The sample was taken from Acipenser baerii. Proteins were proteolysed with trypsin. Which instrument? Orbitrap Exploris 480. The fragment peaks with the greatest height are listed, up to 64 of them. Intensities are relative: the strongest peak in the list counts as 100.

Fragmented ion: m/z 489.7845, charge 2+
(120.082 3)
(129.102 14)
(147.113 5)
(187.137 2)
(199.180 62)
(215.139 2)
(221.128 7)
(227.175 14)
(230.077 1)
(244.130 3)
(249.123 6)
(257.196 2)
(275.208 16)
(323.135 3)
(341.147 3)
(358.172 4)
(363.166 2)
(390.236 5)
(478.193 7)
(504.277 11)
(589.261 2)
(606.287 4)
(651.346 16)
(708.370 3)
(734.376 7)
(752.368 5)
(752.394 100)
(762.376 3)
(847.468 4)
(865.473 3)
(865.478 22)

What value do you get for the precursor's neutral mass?
The calculation (m/z − 1.00728) × 2 returns 977.554 Da.

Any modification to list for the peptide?
Negative.

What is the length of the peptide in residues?
It has 8 residues.

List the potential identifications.
1. IITFNDKK [near certain, 99%]

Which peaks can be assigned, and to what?
147.113 = y1, 275.208 = y2, 390.236 = y3, 504.277 = y4, 651.346 = y5, 752.394 = y6, 865.478 = y7, 227.175 = b2, 129.102 = y1-H2O, 257.196 = y2-H2O, 244.130 = y4-NH3 2+, 734.376 = y6-H2O, 847.468 = y7-H2O, 199.180 = a2, 215.139 = int. IT, 221.128 = int. TF-CO, 230.077 = int. ND, 249.123 = int. TF, 358.172 = int. NDK, 363.166 = int. TFN, 478.193 = int. TFND, 120.082 = Imm-F

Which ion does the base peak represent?
Ion y6 is the peak at m/z 752.394: the last 6 residues (TFNDKK), charge 1+.

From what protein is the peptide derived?
Guanylate cyclase (EOD39_8564, A0A662YZ26, Acipenser ruthenus), residues 2431 to 2438 (shared; other genes: 1).

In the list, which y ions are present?
y1, y2, y3, y4, y5, y6 and y7.

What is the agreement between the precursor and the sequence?
From the calculated m/z, 489.7846, an error of -0.1 ppm follows.